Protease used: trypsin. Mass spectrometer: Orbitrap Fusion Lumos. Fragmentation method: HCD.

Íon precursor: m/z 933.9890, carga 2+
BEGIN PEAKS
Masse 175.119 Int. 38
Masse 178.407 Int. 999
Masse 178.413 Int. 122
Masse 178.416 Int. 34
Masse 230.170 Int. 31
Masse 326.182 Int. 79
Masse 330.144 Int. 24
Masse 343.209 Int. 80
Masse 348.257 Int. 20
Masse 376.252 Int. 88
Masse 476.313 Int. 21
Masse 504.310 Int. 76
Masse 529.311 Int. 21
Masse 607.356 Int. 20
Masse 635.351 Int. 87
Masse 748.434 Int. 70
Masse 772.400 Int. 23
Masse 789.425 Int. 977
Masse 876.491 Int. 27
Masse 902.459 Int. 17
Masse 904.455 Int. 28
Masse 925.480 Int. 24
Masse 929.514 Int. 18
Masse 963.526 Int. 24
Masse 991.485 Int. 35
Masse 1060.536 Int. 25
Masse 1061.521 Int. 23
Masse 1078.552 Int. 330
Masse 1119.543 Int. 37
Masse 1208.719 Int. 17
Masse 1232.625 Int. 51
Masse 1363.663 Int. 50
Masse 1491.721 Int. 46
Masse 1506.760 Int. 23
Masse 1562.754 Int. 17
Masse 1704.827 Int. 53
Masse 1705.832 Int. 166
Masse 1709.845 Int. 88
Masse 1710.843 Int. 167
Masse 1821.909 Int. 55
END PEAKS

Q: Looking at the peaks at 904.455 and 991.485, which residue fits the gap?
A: The step is 87.030; serine (S) has residue mass 87.032 and matches it.

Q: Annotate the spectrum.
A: y1 = 175.12, y3-NH3 = 326.18, y3 = 343.21, a1 = 348.26, b1 = 376.25, a2 = 476.31, b2 = 504.31, y5 = 529.31, a3 = 607.36, b3 = 635.35, b4 = 748.43, y7-NH3 = 772.40, y7 = 789.43, b5 = 876.49, y8 = 904.46, prec-NH3^2+ = 925.48, b6 = 963.53, y9 = 991.49, b7-H2O = 1060.54, b7-NH3 = 1061.52, b7 = 1078.55, y10 = 1119.54, y11 = 1232.63, y12 = 1363.66, y13 = 1491.72, b11-H2O = 1506.76

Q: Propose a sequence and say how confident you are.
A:
1. [TMTpro]-AQMLQSDPYSVPAR 99%

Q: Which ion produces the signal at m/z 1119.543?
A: The peak at m/z 1119.543 is y10: the last 10 residues (QSDPYSVPAR), charge 1+.

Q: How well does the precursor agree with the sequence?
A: The calculated m/z comes out at 933.9888, for an error of +0.2 ppm.